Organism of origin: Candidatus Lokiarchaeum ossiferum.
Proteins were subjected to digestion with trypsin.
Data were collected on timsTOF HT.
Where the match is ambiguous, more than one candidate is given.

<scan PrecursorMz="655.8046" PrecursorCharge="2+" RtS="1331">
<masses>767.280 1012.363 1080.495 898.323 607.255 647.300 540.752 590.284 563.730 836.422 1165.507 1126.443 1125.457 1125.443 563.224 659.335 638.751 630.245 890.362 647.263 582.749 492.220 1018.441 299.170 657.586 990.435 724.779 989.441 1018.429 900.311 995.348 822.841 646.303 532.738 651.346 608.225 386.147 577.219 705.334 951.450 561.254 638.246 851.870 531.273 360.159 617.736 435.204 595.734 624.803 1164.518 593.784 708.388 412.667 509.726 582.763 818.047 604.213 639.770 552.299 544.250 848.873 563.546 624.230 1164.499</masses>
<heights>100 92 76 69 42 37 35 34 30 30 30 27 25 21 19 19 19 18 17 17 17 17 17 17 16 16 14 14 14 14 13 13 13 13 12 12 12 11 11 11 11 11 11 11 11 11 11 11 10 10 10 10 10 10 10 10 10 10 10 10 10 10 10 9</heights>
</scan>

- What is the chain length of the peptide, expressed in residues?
  It contains 11 residues.

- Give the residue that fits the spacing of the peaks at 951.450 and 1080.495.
  Observed difference: 129.045. Matching residue: glutamate (E). Residue mass: 129.043.

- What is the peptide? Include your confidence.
  MVEDEREGAFK
P(correct): 95%
Competing matches: none close

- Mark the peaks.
  m/z 836.422: y7
m/z 951.450: y8
m/z 1080.495: y9
m/z 540.752: y9^2
m/z 590.284: y10^2
m/z 360.159: b3
m/z 1164.499: b10
m/z 582.749: b10^2
m/z 647.300: precursor-NH3^2
Probable co-eluting peptide: GQLNMC[Carbamidomethyl]DGC[Carbamidomethyl]GAK (2+), giving b3 299.170, y4 435.204, y5 492.220, b5 544.250, y7 767.280, y8 898.323, y9 1012.363, y10 1125.443